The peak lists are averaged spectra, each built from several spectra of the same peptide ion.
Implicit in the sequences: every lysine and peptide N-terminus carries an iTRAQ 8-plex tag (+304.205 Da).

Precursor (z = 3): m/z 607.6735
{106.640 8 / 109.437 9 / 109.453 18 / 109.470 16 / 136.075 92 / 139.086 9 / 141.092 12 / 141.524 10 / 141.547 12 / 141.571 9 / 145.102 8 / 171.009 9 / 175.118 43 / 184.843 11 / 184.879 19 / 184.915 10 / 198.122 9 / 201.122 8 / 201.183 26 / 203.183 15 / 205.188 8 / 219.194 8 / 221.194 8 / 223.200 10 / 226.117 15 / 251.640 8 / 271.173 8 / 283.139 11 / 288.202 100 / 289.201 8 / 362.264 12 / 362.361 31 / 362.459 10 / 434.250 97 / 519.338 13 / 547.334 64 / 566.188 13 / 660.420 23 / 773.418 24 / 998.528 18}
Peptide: EIIYPQGAEIDIR - 0.99
Mods: only the fixed ones; Explained intensity: 62%; Backbone bonds with an ion: 7 of 12; From protein: Probable phosphoribosylformylglycinamidine synthase, chloroplastic/mitochondrial (At1g74260, Q9M8D3); Protein positions: 612-624; Organism: Arabidopsis thaliana; Order not fixed by the main ion series: P5-Q6, G7-D11
Interpreted peaks:
175.118	y1
288.202	y2
773.418	y7
998.528	y9
434.250	b1
547.334	b2
660.420	b3
271.173	y2-NH3
519.338	a2
198.122	internal-PQ-CO
226.117	internal-PQ
283.139	internal-PQG
136.075	immonium Y
289.201	y2 M+1

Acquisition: The origin of the sample is Arabidopsis thaliana. Ions fragmented via HCD.